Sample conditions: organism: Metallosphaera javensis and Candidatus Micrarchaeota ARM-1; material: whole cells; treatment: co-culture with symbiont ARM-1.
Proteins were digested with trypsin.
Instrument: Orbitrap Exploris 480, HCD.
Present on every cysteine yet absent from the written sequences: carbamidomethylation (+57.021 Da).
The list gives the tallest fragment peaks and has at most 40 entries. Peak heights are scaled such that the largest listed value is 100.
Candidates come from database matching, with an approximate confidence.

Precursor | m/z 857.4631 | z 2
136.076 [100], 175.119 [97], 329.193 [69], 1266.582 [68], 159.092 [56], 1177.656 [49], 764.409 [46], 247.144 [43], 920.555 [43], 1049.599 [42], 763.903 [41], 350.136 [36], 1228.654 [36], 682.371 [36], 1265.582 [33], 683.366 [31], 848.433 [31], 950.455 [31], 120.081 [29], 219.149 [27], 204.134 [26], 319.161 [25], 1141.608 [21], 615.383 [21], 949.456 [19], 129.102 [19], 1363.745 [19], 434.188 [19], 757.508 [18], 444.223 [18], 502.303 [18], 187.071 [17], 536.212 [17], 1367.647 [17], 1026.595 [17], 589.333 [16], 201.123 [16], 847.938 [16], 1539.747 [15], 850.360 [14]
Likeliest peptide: IPTQSAWQTGALLAEK
Confidence: 60%
Other contenders: none close
Neutral mass: 1712.912 Da
Identified fragments:
m/z 129.102: y1-H2O
m/z 159.092: immonium W